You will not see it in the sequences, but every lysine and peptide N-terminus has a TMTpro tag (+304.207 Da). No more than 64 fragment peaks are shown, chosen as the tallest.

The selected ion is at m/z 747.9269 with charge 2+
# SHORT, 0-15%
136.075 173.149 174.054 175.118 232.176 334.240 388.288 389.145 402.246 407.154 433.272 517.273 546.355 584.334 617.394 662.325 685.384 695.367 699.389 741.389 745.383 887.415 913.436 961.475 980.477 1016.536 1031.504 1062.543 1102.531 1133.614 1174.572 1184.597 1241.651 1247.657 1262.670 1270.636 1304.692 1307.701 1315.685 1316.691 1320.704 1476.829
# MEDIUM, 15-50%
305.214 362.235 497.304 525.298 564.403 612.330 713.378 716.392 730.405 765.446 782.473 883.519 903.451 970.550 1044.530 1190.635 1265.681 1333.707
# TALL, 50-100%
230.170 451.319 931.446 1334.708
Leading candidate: GYSTW[+31.9898]LK (prob. 0.90)
Molecular formula: C57[13C]14H109N11[15N]4O19; Calculated monoisotopic mass: 1493.8375 Da; Bonds covered: 6 of 6; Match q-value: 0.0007; Neutral mass: 1493.839 Da; Residues the ladder does not order: none
Annotated peaks: 931.446: b(5) | 451.319: y(1) | 362.235: b(1) | 765.446: y(3)-17 | 1044.530: b(6) | 305.214: tag ion | 525.298: b(2) | 564.403: y(2) | 612.330: b(3) | 497.304: a(2) | 970.550: y(5) | 782.473: y(3) | 713.378: b(4) | 883.519: y(4) | 903.451: a(5) | 1016.536: a(6) | 1133.614: y(6) | 913.436: b(5)-18 | 584.334: a(3) | 695.367: b(4)-18 | 685.384: a(4) | 334.240: a(1) | 136.075: Imm-Y | 407.154: STW[+31.9898] internal | 389.145: STW[+31.9898]-18 internal

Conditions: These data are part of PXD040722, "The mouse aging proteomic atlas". Sample species: Mus musculus. Sample conditions: strain: C57BL/6J; genotype: wild type; mixed in run: ages 6, 15, 24 and 30 months. The protein sample was treated with trypsin for digestion. Which instrument? Orbitrap Fusion Lumos.